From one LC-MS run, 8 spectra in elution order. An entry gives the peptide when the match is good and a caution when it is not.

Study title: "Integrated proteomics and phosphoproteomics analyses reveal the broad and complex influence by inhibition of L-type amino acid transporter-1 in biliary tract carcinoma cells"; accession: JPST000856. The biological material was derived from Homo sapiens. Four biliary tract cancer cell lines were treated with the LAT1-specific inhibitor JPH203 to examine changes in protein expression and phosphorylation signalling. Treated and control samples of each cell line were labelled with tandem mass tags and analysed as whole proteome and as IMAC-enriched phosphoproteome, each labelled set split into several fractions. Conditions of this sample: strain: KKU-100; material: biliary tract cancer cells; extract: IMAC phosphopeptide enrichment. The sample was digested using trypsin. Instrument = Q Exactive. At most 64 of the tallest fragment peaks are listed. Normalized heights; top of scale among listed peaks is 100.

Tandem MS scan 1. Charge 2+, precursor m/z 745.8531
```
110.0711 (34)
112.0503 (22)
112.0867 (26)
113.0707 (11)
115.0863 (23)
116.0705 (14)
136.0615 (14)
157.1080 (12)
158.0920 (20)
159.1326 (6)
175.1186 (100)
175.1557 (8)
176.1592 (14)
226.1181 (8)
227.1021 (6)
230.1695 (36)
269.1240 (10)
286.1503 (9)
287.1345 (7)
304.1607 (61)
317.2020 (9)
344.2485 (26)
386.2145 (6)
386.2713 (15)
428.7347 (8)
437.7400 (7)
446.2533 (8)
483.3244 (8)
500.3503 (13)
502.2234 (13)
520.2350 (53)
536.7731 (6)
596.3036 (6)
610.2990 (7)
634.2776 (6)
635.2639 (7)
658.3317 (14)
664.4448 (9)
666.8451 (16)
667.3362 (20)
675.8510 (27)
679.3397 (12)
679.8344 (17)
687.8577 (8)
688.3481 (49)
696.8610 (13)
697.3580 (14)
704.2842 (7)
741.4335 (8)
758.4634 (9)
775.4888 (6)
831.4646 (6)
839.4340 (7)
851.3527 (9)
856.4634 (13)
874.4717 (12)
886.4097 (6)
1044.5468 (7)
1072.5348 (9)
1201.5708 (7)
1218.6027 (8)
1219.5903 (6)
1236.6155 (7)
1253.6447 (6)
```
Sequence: [+229.1629]-RRFSDS[+79.9663]EER, 65% / [+229.1629]-RRFS[+79.9663]DSEER, 35%
Neutral mass: 1489.692 Da
Fragment assignments under the best match: [(175.12, "y1"), (304.16, "y2"), (230.17, "cleaved tag"), (112.09, "R-NH3 immonium"), (158.09, "y1-NH3"), (386.27, "b1"), (697.36, "parent-H3PO4++ 13C"), (696.86, "parent-H3PO4++"), (502.22, "y4-H3PO4"), (157.11, "y1-H2O"), (874.47, "b5-NH3"), (286.15, "y2-H2O"), (851.35, "y7-H3PO4"), (758.46, "b4-H2O"), (446.25, "b5++"), (1218.60, "b8-H3PO4"), (437.74, "b5-NH3++"), (287.13, "y2-NH3"), (704.28, "y6-H3PO4")]

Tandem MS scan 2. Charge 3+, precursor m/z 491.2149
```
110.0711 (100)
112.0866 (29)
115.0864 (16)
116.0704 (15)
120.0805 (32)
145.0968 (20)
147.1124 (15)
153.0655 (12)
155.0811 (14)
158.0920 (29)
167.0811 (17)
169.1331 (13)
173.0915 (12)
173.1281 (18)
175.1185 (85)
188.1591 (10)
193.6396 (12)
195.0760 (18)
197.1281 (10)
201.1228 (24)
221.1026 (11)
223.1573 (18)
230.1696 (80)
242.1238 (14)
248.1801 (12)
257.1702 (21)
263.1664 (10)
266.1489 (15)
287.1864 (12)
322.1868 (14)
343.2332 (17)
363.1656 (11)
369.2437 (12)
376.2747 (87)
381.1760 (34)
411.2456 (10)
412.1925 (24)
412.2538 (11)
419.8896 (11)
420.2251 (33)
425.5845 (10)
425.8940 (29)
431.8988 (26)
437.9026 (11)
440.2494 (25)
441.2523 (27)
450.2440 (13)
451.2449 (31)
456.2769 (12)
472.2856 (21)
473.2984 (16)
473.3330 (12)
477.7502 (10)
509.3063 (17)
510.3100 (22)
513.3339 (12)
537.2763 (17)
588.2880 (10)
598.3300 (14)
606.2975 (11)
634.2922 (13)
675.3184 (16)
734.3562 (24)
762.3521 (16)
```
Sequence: [+229.1629]-RSQS[+79.9663]S[+79.9663]SQFR, 90% / [+229.1629]-RSQS[+79.9663]SS[+79.9663]QFR, 5%
Theoretical neutral mass: 1470.6221 Da
Precursor error: +0.5 ppm
Neutral mass: 1470.623 Da
Fragment assignments under the best match: [(175.12, "y1"), (230.17, "cleaved tag"), (120.08, "F immonium"), (112.09, "R-NH3 immonium"), (158.09, "y1-NH3"), (537.28, "y4"), (473.30, "b2"), (322.19, "y2"), (450.24, "y3"), (193.64, "b1++"), (456.28, "b2-NH3"), (606.30, "y5-H3PO4")]

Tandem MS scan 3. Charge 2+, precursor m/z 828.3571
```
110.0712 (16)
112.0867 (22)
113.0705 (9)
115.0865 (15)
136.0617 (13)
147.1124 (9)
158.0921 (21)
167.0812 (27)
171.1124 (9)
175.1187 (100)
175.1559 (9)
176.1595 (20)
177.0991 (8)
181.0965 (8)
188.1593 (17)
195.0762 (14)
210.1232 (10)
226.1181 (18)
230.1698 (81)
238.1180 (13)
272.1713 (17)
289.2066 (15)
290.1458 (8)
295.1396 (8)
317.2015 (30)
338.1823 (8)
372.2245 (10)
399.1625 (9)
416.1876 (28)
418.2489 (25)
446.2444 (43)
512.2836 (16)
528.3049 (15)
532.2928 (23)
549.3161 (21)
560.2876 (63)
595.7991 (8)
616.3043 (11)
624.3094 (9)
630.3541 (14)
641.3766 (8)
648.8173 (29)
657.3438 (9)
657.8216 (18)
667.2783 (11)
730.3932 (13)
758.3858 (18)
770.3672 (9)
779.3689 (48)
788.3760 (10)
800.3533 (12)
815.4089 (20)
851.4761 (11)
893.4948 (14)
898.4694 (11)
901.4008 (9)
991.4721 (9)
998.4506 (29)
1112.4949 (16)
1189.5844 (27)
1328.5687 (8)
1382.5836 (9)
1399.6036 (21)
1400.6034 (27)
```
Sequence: [+229.1629]-SENPTGPTEGS[+79.9663]DR, 95% / [+229.1629]-SENPTGPT[+79.9663]EGSDR, 5%
Theoretical neutral mass: 1654.7039 Da
Precursor error: -2.5 ppm
Neutral mass: 1654.700 Da
Fragment assignments under the best match: [(175.12, "y1"), (230.17, "cleaved tag"), (560.29, "b3"), (779.37, "parent-H3PO4++"), (446.24, "b2"), (317.20, "b1"), (998.45, "y10-H3PO4"), (416.19, "y4-H3PO4"), (418.25, "a2"), (532.29, "a3"), (112.09, "R-NH3 immonium"), (158.09, "y1-NH3"), (815.41, "b6"), (758.39, "b5"), (1112.49, "y11-H3PO4"), (289.21, "a1"), (730.39, "a5"), (800.35, "y8-H3PO4"), (901.40, "y9-H3PO4"), (657.34, "b4"), (290.15, "y2")]

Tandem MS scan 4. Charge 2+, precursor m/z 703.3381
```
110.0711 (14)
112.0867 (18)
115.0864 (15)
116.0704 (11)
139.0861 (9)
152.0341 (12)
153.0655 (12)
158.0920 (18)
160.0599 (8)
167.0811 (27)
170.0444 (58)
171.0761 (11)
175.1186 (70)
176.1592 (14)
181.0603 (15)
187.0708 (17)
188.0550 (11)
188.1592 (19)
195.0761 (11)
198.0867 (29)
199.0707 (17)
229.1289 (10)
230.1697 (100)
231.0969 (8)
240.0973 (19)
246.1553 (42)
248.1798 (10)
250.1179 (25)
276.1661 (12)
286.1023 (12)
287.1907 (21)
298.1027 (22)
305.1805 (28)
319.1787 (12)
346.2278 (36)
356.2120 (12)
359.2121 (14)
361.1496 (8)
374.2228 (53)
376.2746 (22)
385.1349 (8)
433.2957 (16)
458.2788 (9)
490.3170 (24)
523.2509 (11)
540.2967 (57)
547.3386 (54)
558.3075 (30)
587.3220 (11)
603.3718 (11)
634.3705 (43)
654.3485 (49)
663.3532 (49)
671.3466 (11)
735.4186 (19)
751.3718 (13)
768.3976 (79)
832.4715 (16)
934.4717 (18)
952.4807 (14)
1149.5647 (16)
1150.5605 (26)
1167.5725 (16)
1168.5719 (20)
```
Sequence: [+229.1629]-GSPS[+79.9663]PPQAEAR, 90% / [+229.1629]-GS[+79.9663]PSPPQAEAR, 10%
Theoretical neutral mass: 1404.6601 Da
Precursor error: +1.1 ppm
Neutral mass: 1404.662 Da
Fragment assignments under the best match: [(230.17, "cleaved tag"), (768.40, "y7"), (175.12, "y1"), (540.30, "b4-H3PO4"), (374.22, "b2"), (654.35, "parent-H3PO4++"), (246.16, "y2"), (346.23, "a2"), (287.19, "b1"), (934.47, "y9-H3PO4"), (112.09, "R-NH3 immonium"), (158.09, "y1-NH3"), (751.37, "y7-NH3"), (356.21, "b2-H2O"), (523.25, "int(PPQAE)"), (671.35, "y6"), (229.13, "y2-NH3")]

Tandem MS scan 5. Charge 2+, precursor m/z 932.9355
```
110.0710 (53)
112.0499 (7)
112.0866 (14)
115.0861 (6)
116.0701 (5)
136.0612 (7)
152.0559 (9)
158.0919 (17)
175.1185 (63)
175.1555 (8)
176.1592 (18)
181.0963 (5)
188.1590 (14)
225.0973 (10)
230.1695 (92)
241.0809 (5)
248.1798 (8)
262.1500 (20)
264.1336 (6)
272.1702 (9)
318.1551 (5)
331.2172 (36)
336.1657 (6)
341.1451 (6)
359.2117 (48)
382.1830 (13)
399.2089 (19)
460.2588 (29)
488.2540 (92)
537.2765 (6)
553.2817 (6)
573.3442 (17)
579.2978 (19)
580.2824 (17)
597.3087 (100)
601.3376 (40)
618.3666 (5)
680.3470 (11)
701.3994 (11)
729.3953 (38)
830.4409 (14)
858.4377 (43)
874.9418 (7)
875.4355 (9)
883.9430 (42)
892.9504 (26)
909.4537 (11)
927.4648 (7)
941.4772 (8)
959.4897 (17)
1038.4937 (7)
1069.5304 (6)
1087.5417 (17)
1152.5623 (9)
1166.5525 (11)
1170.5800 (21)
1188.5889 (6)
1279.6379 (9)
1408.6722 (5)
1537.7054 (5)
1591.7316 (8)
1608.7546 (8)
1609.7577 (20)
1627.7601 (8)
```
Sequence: [+229.1629]-EEIQETQT[+79.9663]PTHSR, 98%
Theoretical neutral mass: 1863.8567 Da
Precursor error: -0.1 ppm
Neutral mass: 1863.856 Da
Fragment assignments: [(597.31, "y5"), (230.17, "cleaved tag"), (488.25, "b2"), (175.12, "y1"), (110.07, "H immonium"), (359.21, "b1"), (858.44, "b5"), (883.94, "parent-H3PO4++"), (601.34, "b3"), (729.40, "b4"), (331.22, "a1"), (460.26, "a2"), (1170.58, "b8-H3PO4"), (262.15, "y2"), (579.30, "y5-H2O"), (399.21, "y3"), (959.49, "b6"), (573.34, "a3"), (158.09, "y1-NH3"), (580.28, "y5-NH3"), (1087.54, "b7"), (112.09, "R-NH3 immonium"), (830.44, "a5"), (382.18, "y3-NH3"), (909.45, "y8-H3PO4"), (680.35, "y6-H3PO4"), (701.40, "a4"), (1166.55, "y10-H3PO4"), (225.10, "int(HS)"), (1279.64, "y11-H3PO4"), (941.48, "b6-H2O"), (1038.49, "y9-H3PO4"), (1069.53, "b7-H2O"), (336.17, "int(PTH)"), (1408.67, "y12-H3PO4"), (318.16, "int(PTH-H2O)")]

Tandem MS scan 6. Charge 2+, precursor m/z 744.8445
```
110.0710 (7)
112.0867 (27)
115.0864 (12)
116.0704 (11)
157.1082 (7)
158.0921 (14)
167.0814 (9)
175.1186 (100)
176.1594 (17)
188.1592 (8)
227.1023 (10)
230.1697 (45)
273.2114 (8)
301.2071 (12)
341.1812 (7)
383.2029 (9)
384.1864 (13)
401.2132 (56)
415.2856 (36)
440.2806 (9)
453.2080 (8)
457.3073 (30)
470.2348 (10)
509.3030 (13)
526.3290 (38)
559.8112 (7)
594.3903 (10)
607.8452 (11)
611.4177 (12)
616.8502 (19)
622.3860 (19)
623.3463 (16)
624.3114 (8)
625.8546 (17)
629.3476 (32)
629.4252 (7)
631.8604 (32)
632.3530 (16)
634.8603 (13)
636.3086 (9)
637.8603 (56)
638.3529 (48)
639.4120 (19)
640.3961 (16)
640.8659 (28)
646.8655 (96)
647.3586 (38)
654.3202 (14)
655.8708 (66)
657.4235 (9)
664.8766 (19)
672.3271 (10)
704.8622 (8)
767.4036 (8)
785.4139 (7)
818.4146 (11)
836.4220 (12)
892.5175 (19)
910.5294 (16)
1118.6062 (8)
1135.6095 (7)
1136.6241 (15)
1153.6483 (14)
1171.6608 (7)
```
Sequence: [+229.1629]-ARS[+79.9663]LPSS[+79.9663]PER, 95%
Theoretical neutral mass: 1487.6738 Da
Precursor error: +0.5 ppm
Neutral mass: 1487.674 Da
Fragment assignments: [(175.12, "y1"), (401.21, "y3"), (230.17, "cleaved tag"), (526.33, "b3-H3PO4"), (457.31, "b2"), (112.09, "R-NH3 immonium"), (639.41, "b4-H3PO4"), (158.09, "y1-NH3"), (654.32, "y6-H3PO4"), (384.19, "y3-NH3"), (301.21, "b1"), (470.23, "y4-H3PO4"), (440.28, "b2-NH3"), (383.20, "y3-H2O"), (624.31, "b3"), (767.40, "y7-H3PO4"), (273.21, "a1"), (157.11, "y1-H2O")]

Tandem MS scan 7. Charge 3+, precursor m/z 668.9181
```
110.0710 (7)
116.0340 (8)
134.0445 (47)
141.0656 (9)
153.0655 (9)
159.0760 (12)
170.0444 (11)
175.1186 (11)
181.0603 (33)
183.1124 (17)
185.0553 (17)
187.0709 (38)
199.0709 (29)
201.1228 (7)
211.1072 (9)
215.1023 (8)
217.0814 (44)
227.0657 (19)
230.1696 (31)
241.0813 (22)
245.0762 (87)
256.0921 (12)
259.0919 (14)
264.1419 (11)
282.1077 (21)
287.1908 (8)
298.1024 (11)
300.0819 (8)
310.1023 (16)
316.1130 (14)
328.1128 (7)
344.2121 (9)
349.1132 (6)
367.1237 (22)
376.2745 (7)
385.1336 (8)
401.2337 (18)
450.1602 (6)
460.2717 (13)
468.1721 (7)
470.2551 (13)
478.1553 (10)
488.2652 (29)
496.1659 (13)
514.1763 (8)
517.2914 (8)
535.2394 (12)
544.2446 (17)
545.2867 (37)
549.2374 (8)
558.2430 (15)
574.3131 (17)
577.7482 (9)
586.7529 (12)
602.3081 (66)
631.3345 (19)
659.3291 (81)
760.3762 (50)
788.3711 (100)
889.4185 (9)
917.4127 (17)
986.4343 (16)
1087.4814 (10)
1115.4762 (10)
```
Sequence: [+229.1629]-GGGSGGGEES[+79.9663]EGEEVDED, 99%
Theoretical neutral mass: 2003.7320 Da
Precursor error: +0.2 ppm
Neutral mass: 2003.732 Da
Fragment assignments: [(788.37, "b8"), (245.08, "y2-H2O"), (659.33, "b7"), (602.31, "b6"), (760.38, "a8"), (134.04, "y1"), (187.07, "int(GE)"), (545.29, "b5"), (230.17, "cleaved tag"), (488.27, "b4"), (241.08, "int(EE-H2O)"), (631.33, "a7"), (401.23, "b3"), (917.41, "b9"), (574.31, "a6"), (986.43, "b10-H3PO4"), (259.09, "int(EE)"), (316.11, "int(GEE)"), (460.27, "a4"), (470.26, "b4-H2O"), (159.08, "int(GE-CO)"), (298.10, "int(GEE-H2O)"), (1115.48, "b11-H3PO4"), (889.42, "a9"), (344.21, "b2"), (287.19, "b1"), (215.10, "int(VD)"), (517.29, "a5"), (116.03, "y1-H2O")]

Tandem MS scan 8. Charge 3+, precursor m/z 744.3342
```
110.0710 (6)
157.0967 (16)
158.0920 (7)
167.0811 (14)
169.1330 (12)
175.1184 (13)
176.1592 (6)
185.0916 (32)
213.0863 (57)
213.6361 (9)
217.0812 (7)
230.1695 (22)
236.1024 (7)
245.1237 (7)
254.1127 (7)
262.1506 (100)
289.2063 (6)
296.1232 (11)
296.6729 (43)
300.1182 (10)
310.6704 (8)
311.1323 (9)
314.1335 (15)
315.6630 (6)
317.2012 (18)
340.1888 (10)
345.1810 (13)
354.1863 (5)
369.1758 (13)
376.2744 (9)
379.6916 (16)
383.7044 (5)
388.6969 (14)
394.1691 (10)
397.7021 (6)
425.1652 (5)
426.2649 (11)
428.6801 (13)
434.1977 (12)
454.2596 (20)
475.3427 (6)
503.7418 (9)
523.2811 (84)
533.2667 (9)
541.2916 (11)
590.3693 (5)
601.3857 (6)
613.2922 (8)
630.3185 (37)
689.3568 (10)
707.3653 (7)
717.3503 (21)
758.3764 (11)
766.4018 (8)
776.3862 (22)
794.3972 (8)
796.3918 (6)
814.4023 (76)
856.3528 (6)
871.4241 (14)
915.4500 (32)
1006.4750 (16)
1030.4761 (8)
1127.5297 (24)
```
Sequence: [+229.1629]-SHS[+79.9663]PSSPDPDTPSPVGDSR, 90% / [+229.1629]-SHSPS[+79.9663]SPDPDTPSPVGDSR, 10%
Theoretical neutral mass: 2229.9742 Da
Precursor error: +2.9 ppm
Neutral mass: 2229.981 Da
Fragment assignments under the best match: [(262.15, "y2"), (523.28, "b3-H3PO4"), (814.40, "y8"), (213.09, "int(PD)"), (630.32, "y6"), (915.45, "y9"), (185.09, "int(PS)"), (1127.53, "y11"), (230.17, "cleaved tag"), (717.35, "y7"), (454.26, "b2"), (317.20, "b1"), (157.10, "int(VG)"), (1006.48, "b8-H3PO4"), (314.13, "int(PDT)"), (167.08, "int(PS-H2O)"), (175.12, "y1"), (369.18, "int(PSSP)"), (434.20, "y4"), (426.26, "a2"), (296.12, "int(PDT-H2O)"), (300.12, "int(SPD)"), (394.17, "b5-H2O++"), (503.74, "b8-H3PO4++"), (533.27, "y5"), (311.13, "b3++"), (794.40, "b6-H3PO4"), (310.67, "b4-H3PO4++"), (1030.48, "y10"), (613.29, "y6-NH3"), (217.08, "int(DT)"), (158.09, "y1-NH3"), (707.37, "b5-H3PO4"), (245.12, "y2-NH3"), (397.70, "b6-H3PO4++"), (796.39, "y8-H2O"), (110.07, "H immonium"), (315.66, "y6++"), (289.21, "a1"), (425.17, "int(PDPD)"), (354.19, "b5-H3PO4++")]